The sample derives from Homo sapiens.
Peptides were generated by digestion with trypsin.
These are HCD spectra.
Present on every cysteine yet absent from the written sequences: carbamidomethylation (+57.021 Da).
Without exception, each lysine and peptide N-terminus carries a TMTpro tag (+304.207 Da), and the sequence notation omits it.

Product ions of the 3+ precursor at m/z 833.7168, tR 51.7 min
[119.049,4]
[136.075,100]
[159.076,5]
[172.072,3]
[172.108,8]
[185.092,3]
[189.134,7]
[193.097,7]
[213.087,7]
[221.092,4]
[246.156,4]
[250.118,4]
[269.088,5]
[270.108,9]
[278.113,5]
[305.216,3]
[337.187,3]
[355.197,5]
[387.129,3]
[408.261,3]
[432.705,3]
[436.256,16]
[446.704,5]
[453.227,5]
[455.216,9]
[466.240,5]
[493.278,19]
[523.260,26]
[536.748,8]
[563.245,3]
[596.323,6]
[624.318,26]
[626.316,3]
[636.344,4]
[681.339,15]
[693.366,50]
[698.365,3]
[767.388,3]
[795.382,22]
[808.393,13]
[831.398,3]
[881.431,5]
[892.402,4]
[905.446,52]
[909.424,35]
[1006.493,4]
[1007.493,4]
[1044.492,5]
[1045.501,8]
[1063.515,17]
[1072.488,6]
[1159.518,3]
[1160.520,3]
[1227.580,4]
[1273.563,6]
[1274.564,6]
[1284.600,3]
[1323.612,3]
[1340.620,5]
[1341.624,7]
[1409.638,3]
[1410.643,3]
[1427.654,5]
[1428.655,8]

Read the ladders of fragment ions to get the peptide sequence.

Precursor at m/z 833.7168 and 3+, hence neutral mass 2498.129 Da.

y series | from C-terminus | start H2O + H+ (19.018):
y(n) 189.134: +170.116 = maybe A + V, or G + L/I; order not shown
y(n) 246.156: +57.022 = G
y(n) 466.240: +220.084 = maybe G + Y; order not shown
y(n) 523.260: +57.020 = G
y(n) 636.344: +113.084 = L/I
y(n) 693.366: +57.022 = G
y(n) 808.393: +115.027 = D
y(n) 905.446: +97.053 = P
y(n) 1006.493: +101.047 = T
y(n) 1063.515: +57.022 = G
y(n) 1340.620: +277.105 = maybe N + Y; order not shown
y(n) 1427.654: +87.034 = S
From the last y ion up to MH+: 1071.48 = residues left unassigned

Reading the b ions from the N-terminus, with a proton (1.007) as the start:
b1 436.256: +435.249 = M with the terminal +304.21
b2 493.278: +57.022 = G
b3 624.318: +131.040 = M
b4 681.339: +57.021 = G
b5 795.382: +114.043 = N
b6 909.424: +114.042 = N
b7 1072.488: +163.064 = Y
b8 1159.518: +87.030 = S
b(n) 1273.563: +114.045 = tentatively N, or G + G

From b 1273.563, y 1063.515 and the neutral mass: 163.07 = Y

What the steps support is MGMGNNYS[114.045]YGTPDGLG[220.084]G[170.116]; they leave the rest open. L is written for L/I.

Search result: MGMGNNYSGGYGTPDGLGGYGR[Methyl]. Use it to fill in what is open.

The gap of 114.045 is GG, calculated 114.043.
The gap of 220.084 is GY, calculated 220.085.
The gap of 170.116 is R[Methyl], calculated 170.117.
The peptide's calculated mass is 2498.128 Da.

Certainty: strong
Annotation: {"189.13": "y1", "246.16": "y2", "466.24": "y4", "523.26": "y5", "636.34": "y6", "693.37": "y7", "808.39": "y8", "905.45": "y9", "453.23": "y9++", "1006.49": "y10", "1063.52": "y11", "1340.62": "y14", "1427.65": "y15", "436.26": "b1", "493.28": "b2", "624.32": "b3", "681.34": "b4", "795.38": "b5", "909.42": "b6", "1072.49": "b7", "1159.52": "b8", "1273.56": "b10", "172.11": "y1-NH3", "1045.50": "y11-H2O", "1409.64": "y15-H2O", "892.40": "b6-NH3", "408.26": "a1", "596.32": "a3", "767.39": "a5", "881.43": "a6", "1044.49": "a7", "159.08": "GT internal", "172.07": "GN internal", "185.09": "PD-CO internal", "193.10": "GY-CO internal", "213.09": "PD internal", "221.09": "GY internal", "250.12": "NY-CO internal", "270.11": "PDG internal", "278.11": "NY internal", "136.08": "imm(Y)", "305.22": "tag ion", "1007.49": "y10 M+1", "1160.52": "b8 M+1", "1274.56": "b10 M+1", "1341.62": "y14 M+1", "1410.64": "y15-H2O M+1"}